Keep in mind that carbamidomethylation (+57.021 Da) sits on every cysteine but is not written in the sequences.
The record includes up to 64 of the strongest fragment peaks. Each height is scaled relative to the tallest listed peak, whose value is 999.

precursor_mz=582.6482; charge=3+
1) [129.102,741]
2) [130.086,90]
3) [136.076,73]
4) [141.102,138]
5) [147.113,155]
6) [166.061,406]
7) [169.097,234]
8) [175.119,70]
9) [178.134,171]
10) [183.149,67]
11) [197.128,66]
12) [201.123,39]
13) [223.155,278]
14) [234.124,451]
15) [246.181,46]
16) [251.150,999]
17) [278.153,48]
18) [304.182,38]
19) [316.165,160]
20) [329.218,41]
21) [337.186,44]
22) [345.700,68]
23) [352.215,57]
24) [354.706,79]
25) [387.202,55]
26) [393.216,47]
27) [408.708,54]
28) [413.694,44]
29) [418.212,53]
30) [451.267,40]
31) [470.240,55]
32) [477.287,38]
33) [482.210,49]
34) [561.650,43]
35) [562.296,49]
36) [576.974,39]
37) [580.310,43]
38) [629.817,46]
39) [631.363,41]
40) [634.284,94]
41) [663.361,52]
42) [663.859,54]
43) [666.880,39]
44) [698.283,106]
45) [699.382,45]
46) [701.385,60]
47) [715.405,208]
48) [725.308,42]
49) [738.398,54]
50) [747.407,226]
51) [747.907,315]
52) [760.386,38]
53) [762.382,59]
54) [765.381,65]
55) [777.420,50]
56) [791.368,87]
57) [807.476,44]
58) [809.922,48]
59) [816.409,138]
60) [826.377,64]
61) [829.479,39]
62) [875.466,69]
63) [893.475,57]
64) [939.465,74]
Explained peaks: y1 at 147.11; y2 at 278.15; y4 at 482.21; y6 at 698.28; y7 at 826.38; y7^2 at 413.69; y8 at 939.47; y8^2 at 470.24; b5^2 at 304.18; b6^2 at 354.71; b7 at 807.48; y1-H2O at 129.10; y1-NH3 at 130.09; y4-CH4SO at 418.21; y6-CH4SO at 634.28; y7-CH4SO at 762.38; y8-CH4SO at 875.47; y11-H2O^2 at 629.82; b6-H2O^2 at 345.70; a3 at 329.22; precursor-NH3^3 at 576.97
Candidates:
* KVELHTVIKTDGM(ox)MK: 0.85
Molecular formula: C75H132N20O23S2
Backbone bonds with an ion: 8 of 14
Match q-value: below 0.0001
Protein match: Exported protein (VSAL_II0797, B6ES66)
Position in protein: 66-80
Protein's organism: Aliivibrio salmonicida
Another precursor seems to contribute: LHPAFATLKKEDM(ox)VK (3+, m/z 581.99): y2 at 246.18; b2 at 251.15; y3 at 393.22; b7 at 738.40; y6 at 765.38; y7 at 893.48

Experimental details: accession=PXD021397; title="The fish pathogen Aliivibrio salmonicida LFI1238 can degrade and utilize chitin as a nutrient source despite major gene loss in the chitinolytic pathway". The specimen is from Aliivibrio salmonicida LFI1238. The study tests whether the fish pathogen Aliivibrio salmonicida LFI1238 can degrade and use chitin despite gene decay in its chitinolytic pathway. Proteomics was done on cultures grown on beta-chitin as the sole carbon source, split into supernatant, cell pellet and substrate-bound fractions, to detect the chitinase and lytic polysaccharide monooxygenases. Recorded for this sample: strain: LFI1238; medium: minimal medium with 1% beta-chitin as sole carbon source; time: mid-exponential phase. Enzyme used for proteolysis: trypsin. The peptide ions were fragmented by HCD; the mass spectrometer was Q Exactive.